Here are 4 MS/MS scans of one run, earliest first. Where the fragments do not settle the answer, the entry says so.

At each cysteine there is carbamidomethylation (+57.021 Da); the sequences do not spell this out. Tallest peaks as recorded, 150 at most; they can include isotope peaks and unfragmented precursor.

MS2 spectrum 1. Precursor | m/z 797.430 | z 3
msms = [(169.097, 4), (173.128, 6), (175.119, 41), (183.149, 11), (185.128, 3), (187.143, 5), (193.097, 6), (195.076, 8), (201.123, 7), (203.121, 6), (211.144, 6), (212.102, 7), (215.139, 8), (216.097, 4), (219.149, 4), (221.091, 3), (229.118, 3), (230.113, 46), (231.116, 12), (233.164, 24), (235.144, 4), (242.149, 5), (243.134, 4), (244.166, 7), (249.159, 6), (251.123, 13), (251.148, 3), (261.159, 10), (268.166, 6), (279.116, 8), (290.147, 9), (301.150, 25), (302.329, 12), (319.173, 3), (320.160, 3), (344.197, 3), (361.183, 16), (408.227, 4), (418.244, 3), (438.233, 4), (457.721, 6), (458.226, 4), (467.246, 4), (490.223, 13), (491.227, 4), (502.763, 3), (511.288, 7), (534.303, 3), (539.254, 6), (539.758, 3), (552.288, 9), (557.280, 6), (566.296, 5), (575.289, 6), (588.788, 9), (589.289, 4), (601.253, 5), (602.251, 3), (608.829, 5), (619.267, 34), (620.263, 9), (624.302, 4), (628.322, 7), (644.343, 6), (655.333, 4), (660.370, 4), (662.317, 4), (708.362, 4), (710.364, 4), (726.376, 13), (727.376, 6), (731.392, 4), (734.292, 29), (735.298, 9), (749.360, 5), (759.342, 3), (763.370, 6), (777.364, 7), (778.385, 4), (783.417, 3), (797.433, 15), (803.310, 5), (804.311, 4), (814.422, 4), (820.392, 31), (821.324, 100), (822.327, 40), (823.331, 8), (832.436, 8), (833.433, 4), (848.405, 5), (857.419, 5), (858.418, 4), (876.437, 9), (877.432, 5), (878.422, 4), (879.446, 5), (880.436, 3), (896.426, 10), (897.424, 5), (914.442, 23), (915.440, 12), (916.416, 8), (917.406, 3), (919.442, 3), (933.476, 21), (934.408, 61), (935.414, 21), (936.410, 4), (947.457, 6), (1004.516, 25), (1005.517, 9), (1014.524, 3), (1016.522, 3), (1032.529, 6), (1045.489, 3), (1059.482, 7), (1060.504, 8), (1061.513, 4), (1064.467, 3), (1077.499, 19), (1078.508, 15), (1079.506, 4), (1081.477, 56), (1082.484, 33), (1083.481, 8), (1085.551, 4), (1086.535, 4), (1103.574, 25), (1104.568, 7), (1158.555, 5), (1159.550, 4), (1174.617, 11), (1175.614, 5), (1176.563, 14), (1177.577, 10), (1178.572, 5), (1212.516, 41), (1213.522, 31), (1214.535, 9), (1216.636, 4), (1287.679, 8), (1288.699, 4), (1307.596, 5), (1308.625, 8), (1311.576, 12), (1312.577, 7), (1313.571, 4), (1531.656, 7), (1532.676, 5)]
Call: (+43.01)-KFVELTGVDALAVAIGTSHGAYK (35%); alternatively K(+43.01)FVELTGVDALAVAIGTSHGAYK (20%)
Same sequence; the site is what is uncertain.
Interpreted peaks under the best match:
319.173,b2+
418.244,b3+
438.233,y4+
467.246,y9++
502.763,y10++
552.288,b10++
575.289,y5+
608.829,b11++
644.343,b12++
660.370,b5+
662.317,y6+
763.370,y7+
820.392,y8+
933.476,y9+
1004.516,y10+
1005.517,y10+ 13C
1014.524,b9-H2O+
1032.529,b9+
1085.551,b10-H2O+
1086.535,b10-NH3+
1103.574,b10+
1174.617,y12+
1175.614,y12+ 13C
1216.636,b11+
1287.679,b12+

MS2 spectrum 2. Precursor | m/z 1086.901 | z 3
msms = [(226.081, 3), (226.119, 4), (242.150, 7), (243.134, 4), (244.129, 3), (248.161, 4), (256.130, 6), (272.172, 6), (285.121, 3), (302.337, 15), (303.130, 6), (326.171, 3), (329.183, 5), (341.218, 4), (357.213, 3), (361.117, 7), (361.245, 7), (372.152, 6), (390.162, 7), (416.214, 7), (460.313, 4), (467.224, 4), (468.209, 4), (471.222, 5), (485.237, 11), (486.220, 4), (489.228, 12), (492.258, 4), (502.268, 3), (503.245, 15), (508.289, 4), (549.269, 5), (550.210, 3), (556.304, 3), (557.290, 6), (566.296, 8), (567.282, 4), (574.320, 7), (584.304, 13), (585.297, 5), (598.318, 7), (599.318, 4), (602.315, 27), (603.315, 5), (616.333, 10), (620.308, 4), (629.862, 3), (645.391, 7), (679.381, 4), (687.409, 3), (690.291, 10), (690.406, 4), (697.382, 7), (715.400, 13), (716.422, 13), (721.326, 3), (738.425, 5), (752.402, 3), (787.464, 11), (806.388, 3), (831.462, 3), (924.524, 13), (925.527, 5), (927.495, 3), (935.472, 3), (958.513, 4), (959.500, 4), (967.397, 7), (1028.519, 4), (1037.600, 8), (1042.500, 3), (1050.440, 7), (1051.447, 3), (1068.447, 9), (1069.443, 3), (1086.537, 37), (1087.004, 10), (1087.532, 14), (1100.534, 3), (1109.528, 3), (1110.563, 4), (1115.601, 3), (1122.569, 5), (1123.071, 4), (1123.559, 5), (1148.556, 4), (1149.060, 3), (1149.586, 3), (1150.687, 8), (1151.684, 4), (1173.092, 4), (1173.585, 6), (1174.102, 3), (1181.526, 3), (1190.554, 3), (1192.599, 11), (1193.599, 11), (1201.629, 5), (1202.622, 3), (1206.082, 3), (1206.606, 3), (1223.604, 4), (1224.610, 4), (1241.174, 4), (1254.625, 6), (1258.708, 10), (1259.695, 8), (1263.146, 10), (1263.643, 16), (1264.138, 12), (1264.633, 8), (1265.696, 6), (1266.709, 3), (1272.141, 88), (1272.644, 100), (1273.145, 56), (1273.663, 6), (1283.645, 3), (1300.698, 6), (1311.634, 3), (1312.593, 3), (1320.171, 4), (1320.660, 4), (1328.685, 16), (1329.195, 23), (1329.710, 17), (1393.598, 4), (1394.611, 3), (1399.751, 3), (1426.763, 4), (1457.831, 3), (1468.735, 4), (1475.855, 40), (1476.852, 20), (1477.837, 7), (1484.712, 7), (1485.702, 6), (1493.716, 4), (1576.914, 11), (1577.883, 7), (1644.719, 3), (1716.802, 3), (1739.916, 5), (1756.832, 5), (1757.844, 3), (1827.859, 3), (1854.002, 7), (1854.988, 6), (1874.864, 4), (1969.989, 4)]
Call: VSSSQIIPTTSTSDNYTPIDILHAAGQVLTK via the M+1 peak (99%)
Interpreted peaks:
242.150,int QI
248.161,y2+
256.130,b3-H2O+
303.130,int SSQ
326.171,int PID
341.218,int QVL
361.245,y3+
390.162,int SSSQ
416.214,int SSQI
460.313,y4+
471.222,b5-H2O+
489.228,b5+
574.320,a6+
584.304,b6-H2O+
585.297,b6-NH3+
602.315,b6+
603.315,b6+ 13C
645.391,y6+
697.382,b7-H2O+
715.400,b7+
716.422,y7+
738.425,y14++
787.464,y8+
924.524,y9+
925.527,y9+ 13C
927.495,y17++
1028.519,y19++
1037.600,y10+
1122.569,y21++
1123.071,y21++ 13C
1150.687,y11+
1151.684,y11+ 13C
1173.092,y22++
1173.585,y22++ 13C
1223.604,y23++
1263.146,b24-NH3++
1263.643,b24-NH3++ 13C
1264.138,b24-NH3++ 13C2
1264.633,b24-NH3++ 13C3
1265.696,y12+
1266.709,y12+ 13C
1272.141,y24++
1272.644,y24++ 13C
1273.145,y24++ 13C2
1320.171,y25-NH3++
1328.685,y25++
1329.195,y25++ 13C
1457.831,y14-H2O+
1475.855,y14+
1476.852,y14+ 13C
1576.914,y15+
1854.002,y17+

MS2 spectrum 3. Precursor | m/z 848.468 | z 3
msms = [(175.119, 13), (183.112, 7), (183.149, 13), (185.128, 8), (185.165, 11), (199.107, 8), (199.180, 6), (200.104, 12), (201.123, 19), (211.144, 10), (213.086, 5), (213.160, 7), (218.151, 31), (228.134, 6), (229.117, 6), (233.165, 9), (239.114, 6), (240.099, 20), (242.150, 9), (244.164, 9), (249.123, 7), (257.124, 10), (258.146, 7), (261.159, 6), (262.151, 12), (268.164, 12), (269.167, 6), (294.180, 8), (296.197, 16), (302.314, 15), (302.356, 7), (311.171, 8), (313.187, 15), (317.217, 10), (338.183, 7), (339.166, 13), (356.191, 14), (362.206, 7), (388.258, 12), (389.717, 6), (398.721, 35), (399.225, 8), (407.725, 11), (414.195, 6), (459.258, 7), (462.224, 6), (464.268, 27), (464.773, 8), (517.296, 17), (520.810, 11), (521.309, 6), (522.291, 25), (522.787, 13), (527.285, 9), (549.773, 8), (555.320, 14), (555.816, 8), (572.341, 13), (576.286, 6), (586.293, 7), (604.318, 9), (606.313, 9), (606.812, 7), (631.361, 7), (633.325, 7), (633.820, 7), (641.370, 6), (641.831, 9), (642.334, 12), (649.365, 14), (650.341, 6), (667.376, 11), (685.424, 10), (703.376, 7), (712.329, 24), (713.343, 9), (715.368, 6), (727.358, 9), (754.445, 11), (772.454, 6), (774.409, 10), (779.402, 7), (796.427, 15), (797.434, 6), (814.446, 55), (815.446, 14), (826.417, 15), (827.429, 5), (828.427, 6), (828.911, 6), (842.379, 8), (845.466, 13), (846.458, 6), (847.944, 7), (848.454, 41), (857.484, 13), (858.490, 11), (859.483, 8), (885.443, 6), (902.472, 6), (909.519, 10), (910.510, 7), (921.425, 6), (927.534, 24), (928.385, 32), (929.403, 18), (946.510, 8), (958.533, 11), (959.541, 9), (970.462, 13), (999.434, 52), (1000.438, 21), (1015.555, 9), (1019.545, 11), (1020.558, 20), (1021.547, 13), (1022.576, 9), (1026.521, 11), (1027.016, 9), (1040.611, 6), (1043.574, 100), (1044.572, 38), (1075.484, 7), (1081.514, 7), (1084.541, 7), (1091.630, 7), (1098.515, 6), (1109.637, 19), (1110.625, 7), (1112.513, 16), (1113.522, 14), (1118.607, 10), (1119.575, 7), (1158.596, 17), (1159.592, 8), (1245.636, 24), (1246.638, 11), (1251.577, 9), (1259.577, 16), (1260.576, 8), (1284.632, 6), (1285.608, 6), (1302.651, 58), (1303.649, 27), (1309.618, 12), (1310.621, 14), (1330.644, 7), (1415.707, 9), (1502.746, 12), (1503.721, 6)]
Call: QQVPITFLLSLGSDPTSQIEAVAK via the M+1 peak (99%)
Interpreted peaks:
201.123,y2-NH3+
218.151,y2+
239.114,b2-H2O+
240.099,b2-NH3+
242.150,int AVA
257.124,b2+
258.146,int SLG
317.217,y3+
338.183,b3-H2O+
339.166,b3-NH3+
356.191,b3+
362.206,int ITF
388.258,y4+
414.195,int PTSQ
459.258,int PITF
517.296,y5+
522.291,y10++
522.787,y10++ 13C
527.285,int PTSQI
572.341,int PITFL
649.365,b6-H2O+
650.341,b6-NH3+
667.376,b6+
685.424,int PITFLL
796.427,b7-H2O+
797.434,b7-H2O+ 13C
814.446,b7+
815.446,b7+ 13C
845.466,y8+
909.519,b8-H2O+
910.510,b8-NH3+
927.534,b8+
946.510,y9+
1040.611,b9+
1043.574,y10+
1044.572,y10+ 13C
1109.637,b10-H2O+
1110.625,b10-NH3+
1158.596,y11+
1159.592,y11+ 13C
1245.636,y12+
1246.638,y12+ 13C
1284.632,y13-H2O+
1285.608,y13-NH3+
1302.651,y13+
1303.649,y13+ 13C
1502.746,y15+

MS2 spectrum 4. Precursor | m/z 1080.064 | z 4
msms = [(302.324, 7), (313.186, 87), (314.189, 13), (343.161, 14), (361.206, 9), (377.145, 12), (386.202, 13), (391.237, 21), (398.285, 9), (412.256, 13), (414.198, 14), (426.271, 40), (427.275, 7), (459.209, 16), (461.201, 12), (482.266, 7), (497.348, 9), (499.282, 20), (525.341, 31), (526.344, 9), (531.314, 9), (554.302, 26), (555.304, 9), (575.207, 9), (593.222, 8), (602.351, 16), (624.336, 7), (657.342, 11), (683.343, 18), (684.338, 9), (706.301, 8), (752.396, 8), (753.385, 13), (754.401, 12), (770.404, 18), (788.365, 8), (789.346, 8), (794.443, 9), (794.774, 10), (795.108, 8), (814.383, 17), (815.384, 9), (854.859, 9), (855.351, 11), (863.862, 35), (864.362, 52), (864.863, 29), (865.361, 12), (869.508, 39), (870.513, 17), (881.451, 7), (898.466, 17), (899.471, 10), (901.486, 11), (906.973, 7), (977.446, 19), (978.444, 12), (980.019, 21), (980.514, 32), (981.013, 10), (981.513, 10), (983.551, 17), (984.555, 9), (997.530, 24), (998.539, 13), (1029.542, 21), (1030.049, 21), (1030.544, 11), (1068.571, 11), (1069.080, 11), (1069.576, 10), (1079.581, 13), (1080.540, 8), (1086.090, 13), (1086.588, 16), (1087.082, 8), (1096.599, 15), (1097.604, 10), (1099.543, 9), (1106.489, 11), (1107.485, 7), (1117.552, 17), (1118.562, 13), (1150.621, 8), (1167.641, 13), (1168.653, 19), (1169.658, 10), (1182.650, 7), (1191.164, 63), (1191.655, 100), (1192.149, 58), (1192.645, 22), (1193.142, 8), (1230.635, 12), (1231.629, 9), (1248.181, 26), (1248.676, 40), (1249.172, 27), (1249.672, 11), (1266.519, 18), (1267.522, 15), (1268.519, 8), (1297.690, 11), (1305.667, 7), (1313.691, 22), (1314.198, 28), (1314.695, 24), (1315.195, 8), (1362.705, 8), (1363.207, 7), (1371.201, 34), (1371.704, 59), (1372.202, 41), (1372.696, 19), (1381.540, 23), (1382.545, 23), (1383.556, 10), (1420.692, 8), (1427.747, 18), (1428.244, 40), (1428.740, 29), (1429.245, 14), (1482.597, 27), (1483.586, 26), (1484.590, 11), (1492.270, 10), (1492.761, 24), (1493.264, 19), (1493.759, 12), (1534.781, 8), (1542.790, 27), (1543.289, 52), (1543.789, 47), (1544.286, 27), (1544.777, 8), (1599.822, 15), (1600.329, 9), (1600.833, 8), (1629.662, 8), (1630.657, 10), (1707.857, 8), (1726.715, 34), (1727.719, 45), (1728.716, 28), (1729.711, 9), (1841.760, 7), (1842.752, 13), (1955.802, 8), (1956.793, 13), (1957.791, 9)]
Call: LAQLVNDFSEITELDMNPLLVFEEQKEGKNPGIAAVDVK via the M+3 peak (99%)
Interpreted peaks:
313.186,b3+
314.189,b3+ 13C
361.206,y3+
377.145,int NDF
386.202,int EQK
412.256,int AQLV
426.271,b4+
427.275,b4+ 13C
459.209,int TELD
497.348,a5+
525.341,b5+
526.344,b5+ 13C
531.314,y5+
602.351,y6+
754.401,b7+
794.443,y22+++
794.774,y22+++ 13C
795.108,y22+++ 13C2
869.508,y9+
870.513,y9+ 13C
901.486,b8+
980.019,y18++
980.514,y18++ 13C
981.013,y18++ 13C2
981.513,y18++ 13C3
983.551,y10+
984.555,y10+ 13C
1029.542,y19++
1030.049,y19++ 13C
1030.544,y19++ 13C2
1086.090,y20++
1086.588,y20++ 13C
1087.082,y20++ 13C2
1099.543,b10-H2O+
1117.552,b10+
1118.562,b10+ 13C
1168.653,y12+
1169.658,y12+ 13C
1182.650,y22-NH3++
1191.164,y22++
1191.655,y22++ 13C
1192.149,y22++ 13C2
1192.645,y22++ 13C3
1230.635,b11+
1231.629,b11+ 13C
1248.181,y23++
1248.676,y23++ 13C
1249.172,y23++ 13C2
1249.672,y23++ 13C3
1297.690,y13+
1313.691,y24++
1314.198,y24++ 13C
1314.695,y24++ 13C2
1315.195,y24++ 13C3
1362.705,y25-NH3++
1363.207,y25-NH3++ 13C
1371.201,y25++
1371.704,y25++ 13C
1372.202,y25++ 13C2
1372.696,y25++ 13C3
1427.747,y26++
1428.244,y26++ 13C
1428.740,y26++ 13C2
1429.245,y26++ 13C3
1492.270,y27++
1492.761,y27++ 13C
1493.264,y27++ 13C2
1493.759,y27++ 13C3
1542.790,y28++
1543.289,y28++ 13C
1543.789,y28++ 13C2
1544.286,y28++ 13C3

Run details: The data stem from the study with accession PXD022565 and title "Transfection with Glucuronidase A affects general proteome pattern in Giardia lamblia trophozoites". Organism(s): Giardia duodenalis assemblage B. Recorded for this sample: strain: WBC6; material: trophozoites; genotype: wild type (untransfected); medium: modified TYI-S-33. enzyme=trypsin. The instrument in this experiment was Q Exactive HF; ions were fragmented by HCD.